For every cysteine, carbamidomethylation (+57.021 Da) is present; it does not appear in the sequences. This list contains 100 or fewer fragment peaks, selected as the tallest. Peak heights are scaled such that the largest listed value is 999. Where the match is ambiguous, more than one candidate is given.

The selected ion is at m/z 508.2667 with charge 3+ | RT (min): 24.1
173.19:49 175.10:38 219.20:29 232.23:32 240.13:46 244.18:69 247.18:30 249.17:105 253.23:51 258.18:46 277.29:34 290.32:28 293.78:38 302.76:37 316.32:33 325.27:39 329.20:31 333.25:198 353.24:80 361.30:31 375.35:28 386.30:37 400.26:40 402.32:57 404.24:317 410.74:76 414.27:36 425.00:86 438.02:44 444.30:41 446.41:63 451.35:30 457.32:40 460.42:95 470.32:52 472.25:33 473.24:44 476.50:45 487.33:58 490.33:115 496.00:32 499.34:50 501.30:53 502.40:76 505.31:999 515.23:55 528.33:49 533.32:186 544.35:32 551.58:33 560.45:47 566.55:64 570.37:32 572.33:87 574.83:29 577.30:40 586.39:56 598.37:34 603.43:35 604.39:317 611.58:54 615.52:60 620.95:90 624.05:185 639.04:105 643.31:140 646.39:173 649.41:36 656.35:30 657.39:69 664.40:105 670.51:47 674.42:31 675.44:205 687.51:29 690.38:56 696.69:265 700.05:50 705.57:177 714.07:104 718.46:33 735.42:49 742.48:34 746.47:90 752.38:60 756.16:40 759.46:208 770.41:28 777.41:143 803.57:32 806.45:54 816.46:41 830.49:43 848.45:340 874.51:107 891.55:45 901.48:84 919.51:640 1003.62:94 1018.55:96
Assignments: 175.10 y1 +R, 232.23 y2 +G, 333.25 y3 +T, 404.24 y4 +A, 505.31 y5 +T, 604.39 y6 +V, 675.44 y7 +A, 746.47 y8 +A, 874.51 y10 +GA, 1003.62 y11 +E, 624.05 y13²⁺ +DK, 705.57 y14²⁺ +Y, 277.29 b2 +LY, 649.41 b5 +DKE, 777.41 b7 +GA, 848.45 b8 +A, 425.00 b8²⁺, 919.51 b9 +A, 460.42 b9²⁺, 1018.55 b10 +V, 646.39 b13²⁺ +TAT, 386.30 y4-H2O, 487.33 y5-H2O, 586.39 y6-H2O, 901.48 b9-H2O, 249.17 a2
Match: LYDKEGAAAVTATGR
Estimated confidence: secure
Mods: none
Formula: C65H107N19O23
Error: -0.3 ppm
Matched intensity: 53%
Bond coverage: 12 of 14
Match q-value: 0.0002
Order taken from the database: D3-K4, G6-A7

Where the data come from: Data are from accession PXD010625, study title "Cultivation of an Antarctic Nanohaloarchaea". Conditions of this sample: run type: fraction series; organism: Candidatus Nanohaloarchaeum antarcticus with Halorubrum lacusprofundi (enrichment co-culture); material: cells (whole cell protein extract); extract: SDS-PAGE gel slice, in-gel trypsin digest; fraction: gel slice 95-175 kDa. The proteins underwent trypsin digestion. These spectra were measured on Orbitrap Fusion Lumos. Fragment m/z values are accurate only to about 0.5.